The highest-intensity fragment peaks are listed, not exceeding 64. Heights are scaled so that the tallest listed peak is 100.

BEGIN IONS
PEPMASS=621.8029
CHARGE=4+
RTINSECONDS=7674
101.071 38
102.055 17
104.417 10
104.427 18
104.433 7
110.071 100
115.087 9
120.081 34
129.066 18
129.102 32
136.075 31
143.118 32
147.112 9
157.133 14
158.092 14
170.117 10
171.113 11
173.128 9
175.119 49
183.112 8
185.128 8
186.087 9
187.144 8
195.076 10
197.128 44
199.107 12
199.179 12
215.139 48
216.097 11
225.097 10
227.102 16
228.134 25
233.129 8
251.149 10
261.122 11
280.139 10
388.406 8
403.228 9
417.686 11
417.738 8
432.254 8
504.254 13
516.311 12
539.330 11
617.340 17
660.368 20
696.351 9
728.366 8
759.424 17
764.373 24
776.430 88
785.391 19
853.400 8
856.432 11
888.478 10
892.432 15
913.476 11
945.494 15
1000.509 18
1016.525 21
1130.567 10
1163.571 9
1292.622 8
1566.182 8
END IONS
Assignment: EIAAHLM(+15.99)QANPEYSHPYLVER
Confidence: probable
Chemical formula: C110H166N30O34S; Calculated monoisotopic mass: 2483.1903 Da; Precursor mass error: -3.2 ppm; Protein: ATP synthase gamma chain (atpG, Q7WEM8); Organism: Bordetella bronchiseptica; Measured neutral mass: 2483.182 Da; Order not fixed by the main ion series: E1-P11, P16-Y17, V19-E20
Assignments: y1 at 175.119 | y3 at 403.228 | y4 at 516.311 | y6 at 776.430 | y7 at 913.476 | y8 at 1000.509 | y9 at 1163.571 | y10 at 1292.622 | y1-NH3 at 158.092 | b5-H2O at 504.254 | b6-H2O at 617.340 | b7-H2O at 764.373 | b8-H2O at 892.432 | a1 at 102.055 | a2 at 215.139 | internal IA-CO at 157.133 | internal IA at 185.128 | internal AN at 186.087 | internal PE-CO at 199.107 | internal SH at 225.097 | internal PE at 227.102 | internal PY-CO at 233.129 | internal HL at 251.149 | internal PY at 261.122 | internal AAH at 280.139 | immonium Q at 101.071 | immonium H at 110.071 | immonium Y at 136.075

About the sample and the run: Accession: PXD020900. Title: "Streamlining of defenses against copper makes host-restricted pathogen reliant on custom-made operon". The sample originates from Bordetella bronchiseptica. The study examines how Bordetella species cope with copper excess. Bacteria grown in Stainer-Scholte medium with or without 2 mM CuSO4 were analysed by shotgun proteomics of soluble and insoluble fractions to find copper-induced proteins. The sample: material: cells; medium: Stainer-Scholte medium. Digestion was done with trypsin. Which instrument? Q Exactive.